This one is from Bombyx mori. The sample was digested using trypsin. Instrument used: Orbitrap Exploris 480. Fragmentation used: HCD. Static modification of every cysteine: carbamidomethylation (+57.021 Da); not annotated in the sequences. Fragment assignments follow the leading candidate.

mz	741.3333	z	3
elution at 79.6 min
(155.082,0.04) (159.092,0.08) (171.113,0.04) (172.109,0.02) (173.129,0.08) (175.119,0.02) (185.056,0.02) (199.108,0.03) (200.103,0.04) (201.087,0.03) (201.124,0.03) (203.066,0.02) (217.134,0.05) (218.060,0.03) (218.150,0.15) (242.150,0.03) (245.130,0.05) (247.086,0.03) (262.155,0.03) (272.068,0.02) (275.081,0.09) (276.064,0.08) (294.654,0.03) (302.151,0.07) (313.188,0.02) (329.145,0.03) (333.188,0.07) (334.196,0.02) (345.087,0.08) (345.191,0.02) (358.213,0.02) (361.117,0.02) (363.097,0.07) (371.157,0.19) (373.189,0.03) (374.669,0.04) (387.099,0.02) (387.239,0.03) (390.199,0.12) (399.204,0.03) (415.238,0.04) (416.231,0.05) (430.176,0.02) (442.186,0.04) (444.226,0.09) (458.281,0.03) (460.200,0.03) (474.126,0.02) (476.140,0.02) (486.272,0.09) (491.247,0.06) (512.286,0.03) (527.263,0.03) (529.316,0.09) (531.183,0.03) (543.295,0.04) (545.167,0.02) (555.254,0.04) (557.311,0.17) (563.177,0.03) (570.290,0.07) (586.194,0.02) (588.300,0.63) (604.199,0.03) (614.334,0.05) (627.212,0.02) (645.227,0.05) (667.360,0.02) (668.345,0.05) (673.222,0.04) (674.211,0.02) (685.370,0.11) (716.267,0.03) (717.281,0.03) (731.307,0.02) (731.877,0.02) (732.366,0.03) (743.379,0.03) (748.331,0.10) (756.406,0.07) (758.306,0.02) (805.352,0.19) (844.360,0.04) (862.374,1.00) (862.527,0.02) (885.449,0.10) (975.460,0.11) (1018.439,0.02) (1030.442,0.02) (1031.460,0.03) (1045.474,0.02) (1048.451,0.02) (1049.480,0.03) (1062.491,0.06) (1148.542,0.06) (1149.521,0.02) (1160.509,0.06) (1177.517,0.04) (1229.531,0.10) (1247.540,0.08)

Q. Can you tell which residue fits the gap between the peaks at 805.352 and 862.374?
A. The residue mass of glycine (G) is 57.021, which matches the gap of 57.022.

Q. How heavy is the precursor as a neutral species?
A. 2220.978 Da = 3 × (m/z − 1.00728).

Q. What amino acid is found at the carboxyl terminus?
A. Lysine (K).

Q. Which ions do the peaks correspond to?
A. {"218.150": "y2", "390.199": "y4", "491.247": "y5", "588.300": "y6", "294.654": "y6 2+", "748.331": "y7", "374.669": "y7 2+", "805.352": "y8", "862.374": "y9", "975.460": "y10", "1062.491": "y11", "1177.517": "y12", "200.103": "b3", "444.226": "b5", "557.311": "b6", "685.370": "b7", "756.406": "b8", "885.449": "b9", "1045.474": "b10", "1160.509": "b11", "1247.540": "b12", "201.124": "y2-NH3", "570.290": "y6-H2O", "731.307": "y7-NH3", "844.360": "y9-H2O", "1031.460": "y20-H2O 2+", "667.360": "b7-H2O", "668.345": "b7-NH3", "1229.531": "b12-H2O", "172.109": "a3", "416.231": "a5", "529.316": "a6", "155.082": "internal GP", "171.113": "internal IG", "185.056": "internal DS-H2O", "199.108": "internal PT", "201.087": "internal AE", "203.066": "internal DS", "217.134": "internal PF-CO", "218.060": "internal GC", "242.150": "internal LQ", "245.130": "internal PF", "275.081": "internal GGC", "276.064": "internal CD", "302.151": "internal GPF", "313.188": "internal LQA", "329.145": "internal QAE", "345.087": "internal CDS-H2O", "358.213": "internal PFL", "361.117": "internal AEC", "363.097": "internal CDS", "371.157": "internal PTGD", "373.189": "internal AGPF", "415.238": "internal GPFL", "486.272": "internal PFLQ"}

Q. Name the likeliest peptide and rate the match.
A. AAGPFLQAECDSIGGCPTGDAK, 99%

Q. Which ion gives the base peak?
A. The ion observed at m/z 862.374 is y9. It represents the last 9 residues (GGCPTGDAK), charge 1+.

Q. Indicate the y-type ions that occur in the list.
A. y2, y4, y5, y6, y7, y8, y9, y10, y11 and y12.

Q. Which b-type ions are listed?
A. b3, b5, b6, b7, b8, b9, b10, b11 and b12.